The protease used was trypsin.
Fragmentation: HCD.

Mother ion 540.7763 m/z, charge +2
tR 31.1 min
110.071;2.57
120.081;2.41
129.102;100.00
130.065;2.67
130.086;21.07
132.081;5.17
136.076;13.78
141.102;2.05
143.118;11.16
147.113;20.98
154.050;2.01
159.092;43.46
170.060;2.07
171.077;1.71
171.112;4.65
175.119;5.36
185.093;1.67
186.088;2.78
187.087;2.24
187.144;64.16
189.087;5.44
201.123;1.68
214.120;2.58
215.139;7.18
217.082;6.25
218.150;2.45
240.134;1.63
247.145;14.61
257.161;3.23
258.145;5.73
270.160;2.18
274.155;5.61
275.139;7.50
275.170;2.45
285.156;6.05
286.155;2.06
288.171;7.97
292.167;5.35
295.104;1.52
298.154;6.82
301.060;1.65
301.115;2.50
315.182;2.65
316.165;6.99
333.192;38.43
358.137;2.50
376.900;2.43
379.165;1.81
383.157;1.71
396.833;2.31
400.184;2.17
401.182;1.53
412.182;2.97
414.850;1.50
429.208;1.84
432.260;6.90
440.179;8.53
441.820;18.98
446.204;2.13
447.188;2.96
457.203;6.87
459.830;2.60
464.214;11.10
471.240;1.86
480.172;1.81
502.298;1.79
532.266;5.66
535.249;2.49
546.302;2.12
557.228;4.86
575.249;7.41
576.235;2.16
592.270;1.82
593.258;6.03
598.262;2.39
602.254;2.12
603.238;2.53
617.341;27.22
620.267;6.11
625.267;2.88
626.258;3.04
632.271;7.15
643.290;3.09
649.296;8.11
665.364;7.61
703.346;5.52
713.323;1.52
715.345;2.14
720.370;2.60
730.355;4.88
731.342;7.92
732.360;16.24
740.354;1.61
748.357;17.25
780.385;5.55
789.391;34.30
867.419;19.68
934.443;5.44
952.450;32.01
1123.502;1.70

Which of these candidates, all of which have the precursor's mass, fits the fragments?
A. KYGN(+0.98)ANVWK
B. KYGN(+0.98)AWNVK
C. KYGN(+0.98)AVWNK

A fits best. Ion types: b and y; matched: 14 for A, 10 for B and 10 for C.

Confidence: confident, 99%
Peak labels:
mz,ion
129.10,y1-H2O
159.09,immonium W
333.19,y2
789.39,y7
952.45,y8
617.34,y5
130.09,y1-NH3
147.11,y1
748.36,b7
732.36,y6
136.08,immonium Y
464.21,b4
649.30,b6
731.34,b7-NH3
275.14,b2-NH3
632.27,b6-NH3
316.17,y2-NH3
432.26,y3
285.16,int ANV
532.27,precursor-NH3++
274.16,b2-H2O
934.44,b8
292.17,b2
730.36,b7-H2O
447.19,b4-NH3
186.09,int AN
315.18,y2-H2O
720.37,a7
214.12,int NV
301.12,int N(+0.98)AN
358.14,int GN(+0.98)AN
535.25,b5
400.18,int N(+0.98)ANV
715.35,y6-NH3
446.20,b4-H2O
546.30,y4
286.16,int VW